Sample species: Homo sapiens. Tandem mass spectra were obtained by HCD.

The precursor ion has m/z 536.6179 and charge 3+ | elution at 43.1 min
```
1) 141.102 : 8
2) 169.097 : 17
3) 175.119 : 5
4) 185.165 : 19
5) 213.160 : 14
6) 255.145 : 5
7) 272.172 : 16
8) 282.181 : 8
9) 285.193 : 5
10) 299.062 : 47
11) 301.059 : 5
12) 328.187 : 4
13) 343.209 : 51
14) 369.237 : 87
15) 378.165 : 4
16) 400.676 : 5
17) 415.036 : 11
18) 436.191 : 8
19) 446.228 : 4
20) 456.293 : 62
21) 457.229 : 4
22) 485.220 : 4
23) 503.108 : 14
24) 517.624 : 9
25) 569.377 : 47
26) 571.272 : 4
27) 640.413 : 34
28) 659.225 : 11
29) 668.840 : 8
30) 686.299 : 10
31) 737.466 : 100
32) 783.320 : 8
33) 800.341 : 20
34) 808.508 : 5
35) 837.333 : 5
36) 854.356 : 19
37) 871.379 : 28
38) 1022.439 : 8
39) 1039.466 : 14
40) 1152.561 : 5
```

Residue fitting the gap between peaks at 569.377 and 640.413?
The two peaks differ by 71.036; this matches alanine (A), residue mass 71.037.

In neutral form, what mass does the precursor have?
The value is 1606.832 Da, the product of (m/z − 1.00728) and 3.

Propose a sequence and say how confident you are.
{"VLDENDNAPALLAPR": 0.99}

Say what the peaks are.
141.102 int. AP-CO | 169.097 int. AP | 175.119 y1 | 185.165 a2 | 213.160 b2 | 255.145 y2-NH3 | 272.172 y2 | 282.181 int. PAL | 285.193 y5++ | 328.187 b3 | 343.209 y3 | 369.237 y7++ | 456.293 y4 | 457.229 b4 | 569.377 y5 | 571.272 b5 | 640.413 y6 | 686.299 b6 | 737.466 y7 | 783.320 b7-NH3 | 800.341 b7 | 808.508 y8 | 854.356 b8-NH3 | 871.379 b8 | 1022.439 b10-NH3 | 1039.466 b10 | 1152.561 b11

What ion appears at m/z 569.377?
Peak m/z 569.377 -> y5: the last 5 residues (LLAPR), charge 1+.

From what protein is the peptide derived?
Protocadherin alpha-2 (PCDHA2, Q9Y5H9), residues 555 to 569 (shared; other genes: 4).

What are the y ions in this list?
y1, y2, y3, y4, y5, y6, y7 and y8.